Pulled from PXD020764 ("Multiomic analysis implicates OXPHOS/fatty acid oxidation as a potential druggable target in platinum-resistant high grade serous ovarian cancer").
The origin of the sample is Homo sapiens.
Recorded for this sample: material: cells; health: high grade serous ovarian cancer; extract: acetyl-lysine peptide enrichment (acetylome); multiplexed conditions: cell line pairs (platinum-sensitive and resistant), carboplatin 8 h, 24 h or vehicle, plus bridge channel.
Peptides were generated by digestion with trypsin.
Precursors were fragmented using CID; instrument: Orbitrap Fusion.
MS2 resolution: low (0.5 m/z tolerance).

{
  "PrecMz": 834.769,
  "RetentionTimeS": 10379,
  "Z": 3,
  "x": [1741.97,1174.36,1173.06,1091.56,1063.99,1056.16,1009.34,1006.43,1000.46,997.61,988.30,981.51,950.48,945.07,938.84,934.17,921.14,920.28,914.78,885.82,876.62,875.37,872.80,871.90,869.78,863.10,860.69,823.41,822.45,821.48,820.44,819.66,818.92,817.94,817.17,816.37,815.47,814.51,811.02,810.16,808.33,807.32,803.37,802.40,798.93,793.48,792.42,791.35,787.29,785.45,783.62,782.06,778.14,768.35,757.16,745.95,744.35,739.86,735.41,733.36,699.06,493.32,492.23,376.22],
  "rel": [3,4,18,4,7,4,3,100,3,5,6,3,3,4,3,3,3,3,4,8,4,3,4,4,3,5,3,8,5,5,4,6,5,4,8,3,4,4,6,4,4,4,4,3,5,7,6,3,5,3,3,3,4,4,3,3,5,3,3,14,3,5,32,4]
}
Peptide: [TMT6plex]-FDLRPFLYNTSWPWQFR (prob. 98%)
Modifications: a TMT 6/10/11-plex tag on the N-terminus
Molecular formula: C120[13C]4H169N28[15N]O27
Monoisotopic mass: 2501.2847 Da
Explained intensity: 42%
Cleavages seen: 5 of 16
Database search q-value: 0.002
Source protein: Glutamine-dependent NAD(+) synthetase (NADSYN1, Q6IA69)
Protein's organism: Homo sapiens
Neutral mass: 2501.285 Da
Stretches of unproven order: F1-D2, L3-T10, W14-R17
Peaks accounted for: 492.23 (b2), 493.32 (b2 isotope), 733.36 (y5), 744.35 (b4-NH3), 792.42 (b11++), 885.82 (b12++), 934.17 (b13++), 1006.43 (y7)